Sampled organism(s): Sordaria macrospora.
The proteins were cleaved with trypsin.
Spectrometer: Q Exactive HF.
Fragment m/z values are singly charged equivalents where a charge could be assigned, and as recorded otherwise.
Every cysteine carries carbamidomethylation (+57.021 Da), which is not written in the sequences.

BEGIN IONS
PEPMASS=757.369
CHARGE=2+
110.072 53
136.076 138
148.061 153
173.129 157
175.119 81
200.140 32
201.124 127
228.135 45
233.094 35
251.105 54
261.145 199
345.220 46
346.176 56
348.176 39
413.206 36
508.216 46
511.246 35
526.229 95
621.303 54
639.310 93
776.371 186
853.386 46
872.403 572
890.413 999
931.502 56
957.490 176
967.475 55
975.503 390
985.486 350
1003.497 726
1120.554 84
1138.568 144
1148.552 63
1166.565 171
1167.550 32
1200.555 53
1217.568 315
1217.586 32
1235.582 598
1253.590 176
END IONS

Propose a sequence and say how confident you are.
1. ETSHALHNLYSLE (99%)

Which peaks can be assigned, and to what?
* 148.06 = y(1)
* 261.15 = y(2)
* 348.18 = y(3)
* 511.25 = y(4)
* 526.23 = b(5)
* 639.31 = b(6)
* 776.37 = b(7)
* 890.41 = b(8)
* 1003.50 = b(9)
* 1166.57 = b(10)
* 1253.59 = b(11)
* 508.22 = b(5)-H2O
* 621.30 = b(6)-H2O
* 872.40 = b(8)-H2O
* 985.49 = b(9)-H2O
* 1148.55 = b(10)-H2O
* 1235.58 = b(11)-H2O
* 975.50 = a(9)
* 1138.57 = a(10)
* 173.13 = internal SL-CO
* 200.14 = internal NL-CO
* 201.12 = internal SL
* 228.14 = internal NL
* 233.09 = internal YS-H2O
* 251.11 = internal YS
* 110.07 = imm(H)
* 136.08 = imm(Y)

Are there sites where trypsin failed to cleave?
None present.

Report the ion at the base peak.
It is b(8) at m/z 890.413: the first 8 residues (ETSHALHN), charge 1+.

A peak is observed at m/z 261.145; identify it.
The ion y(2) accounts for m/z 261.145: the last 2 residues (LE), charge 1+.